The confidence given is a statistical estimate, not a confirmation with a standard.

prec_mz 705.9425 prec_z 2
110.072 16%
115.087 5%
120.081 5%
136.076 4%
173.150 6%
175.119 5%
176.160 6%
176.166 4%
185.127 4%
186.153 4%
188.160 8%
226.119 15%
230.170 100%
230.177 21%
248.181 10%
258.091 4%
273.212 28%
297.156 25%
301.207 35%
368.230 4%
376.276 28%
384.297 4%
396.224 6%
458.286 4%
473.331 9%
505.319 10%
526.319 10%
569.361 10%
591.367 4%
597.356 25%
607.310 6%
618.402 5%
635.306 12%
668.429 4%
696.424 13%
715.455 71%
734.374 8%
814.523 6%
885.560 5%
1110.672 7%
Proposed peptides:
1) [TMT6plex]-APQAVPLEK[TMT6plex]	secure, 99%
Mods: a TMT 6/10/11-plex tag on the N-terminus and a TMT 6/10/11-plex tag on K9
Chemical formula: C59[13C]8H113N13[15N]2O17
Calculated mass: 1409.8648 Da
Bond coverage: 7 of 8
Protein match: Mediator of DNA damage checkpoint protein 1 (MDC1, Q14676)
Position in protein: 385-393
Species: Homo sapiens
Stretches of unproven order: P2-Q3
Explained peaks: internal PQ 226.119, whole tag 230.170, a1 273.212, internal PQA 297.156, b1 301.207, y1 376.276, internal PQAV 396.224, y2 505.319, b3 526.319, a4 569.361, b4 597.356, y3 618.402, a5 668.429, b5 696.424, y4 715.455, y5 814.523, y6 885.560, y8 1110.672

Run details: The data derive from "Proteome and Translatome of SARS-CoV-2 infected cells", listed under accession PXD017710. Sample: Homo sapiens. Sample details: run type: fraction series; material: cells; fraction: 4. Digest: trypsin. The fragmentation method was HCD, and the measurements were made on Q Exactive HF.